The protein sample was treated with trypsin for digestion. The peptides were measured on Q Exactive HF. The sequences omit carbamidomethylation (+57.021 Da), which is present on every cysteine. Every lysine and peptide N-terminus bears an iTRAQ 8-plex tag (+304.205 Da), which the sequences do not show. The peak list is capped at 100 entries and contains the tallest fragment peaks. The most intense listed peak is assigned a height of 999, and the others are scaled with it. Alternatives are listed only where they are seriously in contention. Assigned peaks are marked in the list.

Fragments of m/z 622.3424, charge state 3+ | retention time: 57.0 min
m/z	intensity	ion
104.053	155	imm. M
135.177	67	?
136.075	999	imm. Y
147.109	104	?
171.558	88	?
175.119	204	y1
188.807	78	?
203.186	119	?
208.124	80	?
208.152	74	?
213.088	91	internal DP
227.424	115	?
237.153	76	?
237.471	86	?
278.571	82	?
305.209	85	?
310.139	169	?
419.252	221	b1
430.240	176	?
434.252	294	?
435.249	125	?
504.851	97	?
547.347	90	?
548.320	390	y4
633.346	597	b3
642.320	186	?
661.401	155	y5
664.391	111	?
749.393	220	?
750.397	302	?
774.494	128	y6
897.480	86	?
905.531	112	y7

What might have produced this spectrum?
NVDPETMLLPYLR
Est. probability: 0.99

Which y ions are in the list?
y1, y4, y5, y6 and y7.

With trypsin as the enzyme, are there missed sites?
Zero.